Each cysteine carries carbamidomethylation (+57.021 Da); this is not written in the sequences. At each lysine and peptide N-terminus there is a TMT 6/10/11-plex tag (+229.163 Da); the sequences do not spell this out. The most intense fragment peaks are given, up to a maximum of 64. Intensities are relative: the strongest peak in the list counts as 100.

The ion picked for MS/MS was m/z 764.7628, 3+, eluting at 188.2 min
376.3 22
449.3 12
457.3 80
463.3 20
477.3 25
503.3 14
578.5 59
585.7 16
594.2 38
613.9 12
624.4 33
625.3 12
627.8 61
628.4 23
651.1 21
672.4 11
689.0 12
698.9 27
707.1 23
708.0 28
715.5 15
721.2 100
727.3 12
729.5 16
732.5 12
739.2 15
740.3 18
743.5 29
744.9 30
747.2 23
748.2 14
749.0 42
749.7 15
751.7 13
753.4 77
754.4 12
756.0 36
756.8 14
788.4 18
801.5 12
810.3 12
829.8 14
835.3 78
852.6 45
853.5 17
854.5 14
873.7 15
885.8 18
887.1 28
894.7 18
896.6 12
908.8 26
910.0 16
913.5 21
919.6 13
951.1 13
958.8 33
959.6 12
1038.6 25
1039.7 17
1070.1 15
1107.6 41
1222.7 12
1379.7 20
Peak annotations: [(376.3, "y1 +K"), (477.3, "y2 +T"), (624.4, "y3 +F"), (753.4, "y4 +E"), (852.6, "y5 +V"), (1038.6, "y6 +W"), (1379.7, "y9 +QNV"), (628.4, "b3 +RIE"), (913.5, "b6 +GLD"), (457.3, "b6 2+"), (578.5, "b8 2+ +QN"), (627.8, "b9 2+ +V"), (721.2, "b10 2+ +W"), (835.3, "b12 2+ +VE"), (908.8, "b13 2+ +F"), (958.8, "b14 2+ +T"), (896.6, "b6-NH3"), (625.3, "y3 iso1"), (754.4, "y4 iso1"), (853.5, "y5 iso1"), (1039.7, "y6 iso1")]
ID: RIEGLDQNVWVEFTK [99%]
Theoretical neutral mass: 2291.2680 Da
Precursor error: -0.6 ppm
Explained intensity: 50%
Bonds covered: 9 of 14

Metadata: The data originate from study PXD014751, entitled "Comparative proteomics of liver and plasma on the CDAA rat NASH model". Source species: Rattus norvegicus. Experimental condition: strain: Han Wistar (RjHan:WI); time: 12 weeks on diet; diet: CDAA and CSAA animals mixed in one TMT plex. Protein digestion was performed with trypsin. Acquisition details: instrument Orbitrap Fusion Lumos, fragmentation CID. Low-resolution MS/MS; allow 0.5 m/z on fragment masses.